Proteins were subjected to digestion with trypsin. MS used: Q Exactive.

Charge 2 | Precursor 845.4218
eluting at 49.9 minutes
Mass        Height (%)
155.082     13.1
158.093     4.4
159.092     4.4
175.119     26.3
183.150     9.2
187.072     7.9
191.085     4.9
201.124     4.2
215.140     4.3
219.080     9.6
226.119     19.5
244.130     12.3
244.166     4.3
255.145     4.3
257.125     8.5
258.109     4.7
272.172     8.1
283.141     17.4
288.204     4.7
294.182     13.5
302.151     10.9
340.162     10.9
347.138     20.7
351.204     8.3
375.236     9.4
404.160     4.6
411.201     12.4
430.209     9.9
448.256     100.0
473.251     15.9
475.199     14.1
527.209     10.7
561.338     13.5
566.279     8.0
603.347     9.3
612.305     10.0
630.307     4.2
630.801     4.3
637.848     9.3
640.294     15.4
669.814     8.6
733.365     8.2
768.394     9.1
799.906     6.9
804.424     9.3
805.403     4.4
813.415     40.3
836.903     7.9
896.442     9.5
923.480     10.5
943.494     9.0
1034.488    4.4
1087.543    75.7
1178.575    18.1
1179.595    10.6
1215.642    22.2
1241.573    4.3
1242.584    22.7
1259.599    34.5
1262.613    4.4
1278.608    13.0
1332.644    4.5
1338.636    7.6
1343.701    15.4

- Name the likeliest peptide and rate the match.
  * M[Oxidation]AQGAKPGEGGELPGFK (very strong)

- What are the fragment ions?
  [(294.182, "y2"), (351.204, "y3"), (448.256, "y4"), (561.338, "y5"), (804.424, "y8"), (1087.543, "y11"), (1215.642, "y12"), (1343.701, "y14"), (219.080, "b2"), (347.138, "b3"), (404.160, "b4"), (475.199, "b5"), (1242.584, "b13"), (155.082, "b2-CH4SO"), (283.141, "b3-CH4SO"), (340.162, "b4-CH4SO"), (411.201, "b5-CH4SO"), (1178.575, "b13-CH4SO"), (191.085, "a2"), (813.415, "prec-CH4SO 2+"), (836.903, "prec-NH3 2+"), (187.072, "int. GE"), (257.125, "int. AQG"), (302.151, "int. PGF"), (527.209, "int. PGEGGE")]

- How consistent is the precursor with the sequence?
  Theoretical m/z 845.4169; mass error +5.8 ppm.

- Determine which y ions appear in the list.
  y2, y3, y4, y5, y8, y11, y12 and y14.

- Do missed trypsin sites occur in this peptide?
  Count: 0.